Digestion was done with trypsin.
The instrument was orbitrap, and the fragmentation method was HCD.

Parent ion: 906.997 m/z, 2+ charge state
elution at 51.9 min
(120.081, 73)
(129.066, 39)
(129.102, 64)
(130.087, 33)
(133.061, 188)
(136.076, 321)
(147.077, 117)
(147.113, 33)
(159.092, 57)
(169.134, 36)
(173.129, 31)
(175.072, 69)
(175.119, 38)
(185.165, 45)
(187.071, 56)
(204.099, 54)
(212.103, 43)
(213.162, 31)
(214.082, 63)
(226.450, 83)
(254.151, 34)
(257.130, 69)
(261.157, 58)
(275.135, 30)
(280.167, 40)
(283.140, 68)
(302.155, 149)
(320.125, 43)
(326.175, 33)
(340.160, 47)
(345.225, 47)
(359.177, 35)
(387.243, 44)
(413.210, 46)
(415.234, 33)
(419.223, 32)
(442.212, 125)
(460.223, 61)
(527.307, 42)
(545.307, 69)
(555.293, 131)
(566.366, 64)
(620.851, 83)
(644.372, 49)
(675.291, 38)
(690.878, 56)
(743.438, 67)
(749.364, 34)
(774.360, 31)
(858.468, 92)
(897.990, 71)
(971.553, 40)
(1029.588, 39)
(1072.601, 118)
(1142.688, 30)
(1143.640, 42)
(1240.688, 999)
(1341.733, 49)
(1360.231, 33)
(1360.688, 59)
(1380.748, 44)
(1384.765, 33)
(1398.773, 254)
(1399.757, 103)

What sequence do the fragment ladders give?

Precursor m/z 906.997 at 2+ works out to 1811.979 Da neutral mass.

Take water plus a proton (19.018) as the start and read the y series from the C-terminus:
y1 175.119: +156.101 = R
y3 345.225: +170.106 = a gap (could be A + V, or G + L/I, in either order)
y5 545.307: +200.082 = a gap (could be A + E, in either order)
y6 644.372: +99.065 = V
y7 743.438: +99.066 = V
y8 858.468: +115.030 = D
y9 971.553: +113.085 = L/I
y10 1072.601: +101.048 = T
y11 1143.640: +71.039 = A
y12 1240.688: +97.048 = P
y13 1341.733: +101.045 = T
y14 1398.773: +57.040 = G
From the last y ion up to MH+: 414.21 = an unassigned stretch

For the b series, read from the N-terminus and start from a proton (1.007):
b? 302.155: +301.148 = an unassigned stretch
b? 415.234: +113.079 = L/I

So far the sequence reads [301.148 Da]LGTPATLDVV[200.082 Da][170.106 Da]R, with masses in place of the unread parts. Each L may be isoleucine.

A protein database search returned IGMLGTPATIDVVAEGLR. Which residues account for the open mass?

301.148: IGM, 301.146 by calculation
200.082: AE, 200.080 by calculation
170.106: GL, 170.106 by calculation
Peptide mass: 1811.982 Da (calculated).

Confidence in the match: 99%
Matched peaks: y1 at 175.119 | internal-EG at 187.071 | b3 at 302.155 | y3 at 345.225 | internal-GMLG at 359.177 | a4 at 387.243 | b4 at 415.234 | y5 at 545.307 | b6-H2O at 555.293 | y12²⁺ at 620.851 | y6 at 644.372 | y14-H2O²⁺ at 690.878 | y7 at 743.438 | y8 at 858.468 | prec-H2O²⁺ at 897.990 | y9 at 971.553 | y10 at 1072.601 | y11 at 1143.640 | y12 at 1240.688 | y13 at 1341.733 | y14-H2O at 1380.748 | y14 at 1398.773